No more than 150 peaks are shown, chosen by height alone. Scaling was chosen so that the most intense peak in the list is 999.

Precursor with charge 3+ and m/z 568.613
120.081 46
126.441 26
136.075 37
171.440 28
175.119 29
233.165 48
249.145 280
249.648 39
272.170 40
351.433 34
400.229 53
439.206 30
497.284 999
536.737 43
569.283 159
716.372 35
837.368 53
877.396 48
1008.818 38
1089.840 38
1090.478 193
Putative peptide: GGSSWHPAGPSSVPAGPR - strong
Mods: none
Chemical formula: C74H110N24O23
Theoretical neutral mass: 1702.8176 Da
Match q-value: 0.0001
Protein match: KH domain-containing, RNA-binding, signal transduction-associated protein 2-like (LOC113494380, A0A7E5VJN4)
Organism: Trichoplusia ni
Measured neutral mass: 1702.817 Da
Marked peaks: y1 (175.119), y5(2+) (249.145), y5(2+) 13C (249.648), y2 (272.170), y4 (400.229), y5 (497.284), b9 (837.368), b12-18 (1090.478)

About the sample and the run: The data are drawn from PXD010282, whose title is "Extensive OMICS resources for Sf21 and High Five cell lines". Organisms in this study: Spodoptera frugiperda and Trichoplusia ni. The proteins underwent trypsin digestion. These are deconvoluted peaks, so an ion of higher charge, the precursor included, can appear at its 1+ m/z.